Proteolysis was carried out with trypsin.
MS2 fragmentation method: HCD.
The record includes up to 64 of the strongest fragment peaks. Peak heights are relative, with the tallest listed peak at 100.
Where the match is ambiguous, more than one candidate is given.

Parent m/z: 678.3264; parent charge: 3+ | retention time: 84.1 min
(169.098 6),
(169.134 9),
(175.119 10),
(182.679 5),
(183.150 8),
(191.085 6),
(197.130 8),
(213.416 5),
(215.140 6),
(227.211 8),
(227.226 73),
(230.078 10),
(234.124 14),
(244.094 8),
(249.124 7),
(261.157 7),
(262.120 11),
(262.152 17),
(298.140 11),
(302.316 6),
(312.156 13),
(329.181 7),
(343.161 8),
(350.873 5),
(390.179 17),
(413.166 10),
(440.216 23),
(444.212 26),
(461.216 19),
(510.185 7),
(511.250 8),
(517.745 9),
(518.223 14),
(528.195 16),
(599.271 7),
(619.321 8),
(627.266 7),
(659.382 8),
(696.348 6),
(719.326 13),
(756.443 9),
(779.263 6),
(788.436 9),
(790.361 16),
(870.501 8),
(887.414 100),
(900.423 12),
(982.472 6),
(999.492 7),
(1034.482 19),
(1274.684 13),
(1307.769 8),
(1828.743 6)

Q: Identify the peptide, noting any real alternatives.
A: NFQAPVDQVFPAEDDVNK, very high, 99%

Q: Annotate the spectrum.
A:
169.098  int AP
169.134  int PV-CO
197.130  int PV
234.124  a2
244.094  int DQ
261.157  y2
262.120  b2
298.140  int PAE
312.156  int PVD
343.161  int VDQ
390.179  b3
413.166  int PAED
440.216  int PVDQ
444.212  y8^2
461.216  b4
517.745  y9^2
528.195  int PAEDD
627.266  int PAEDDV
719.326  y6
790.361  y7
887.414  y8
900.423  b8
982.472  b9-NH3
999.492  b9
1034.482  y9

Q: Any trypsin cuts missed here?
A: Zero missed sites.